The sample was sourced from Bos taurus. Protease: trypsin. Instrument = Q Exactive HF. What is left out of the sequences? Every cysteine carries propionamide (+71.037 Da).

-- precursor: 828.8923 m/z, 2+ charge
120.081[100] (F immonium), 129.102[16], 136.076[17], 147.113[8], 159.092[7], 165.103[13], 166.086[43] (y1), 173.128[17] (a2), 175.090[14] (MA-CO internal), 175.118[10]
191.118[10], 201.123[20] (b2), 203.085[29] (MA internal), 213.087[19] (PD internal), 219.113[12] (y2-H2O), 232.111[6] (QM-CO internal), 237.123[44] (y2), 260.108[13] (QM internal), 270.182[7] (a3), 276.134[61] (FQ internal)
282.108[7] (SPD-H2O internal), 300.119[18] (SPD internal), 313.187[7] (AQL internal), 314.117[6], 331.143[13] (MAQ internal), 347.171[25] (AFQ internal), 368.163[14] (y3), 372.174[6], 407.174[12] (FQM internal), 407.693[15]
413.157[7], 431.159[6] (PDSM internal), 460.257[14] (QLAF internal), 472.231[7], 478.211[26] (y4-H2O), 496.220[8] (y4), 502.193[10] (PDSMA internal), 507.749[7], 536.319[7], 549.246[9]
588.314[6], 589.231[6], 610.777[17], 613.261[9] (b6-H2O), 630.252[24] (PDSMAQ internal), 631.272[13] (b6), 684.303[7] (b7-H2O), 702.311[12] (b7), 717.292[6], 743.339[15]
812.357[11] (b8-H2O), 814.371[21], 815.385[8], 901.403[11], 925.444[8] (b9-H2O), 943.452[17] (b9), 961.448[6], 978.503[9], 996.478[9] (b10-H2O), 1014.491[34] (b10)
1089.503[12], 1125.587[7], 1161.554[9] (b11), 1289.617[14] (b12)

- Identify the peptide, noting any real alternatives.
  LSPDSMAQLAFQMAF - 0.99

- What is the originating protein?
  Carnitine O-palmitoyltransferase 2, mitochondrial (CPT2, Q2KJB7), residues 461 to 475.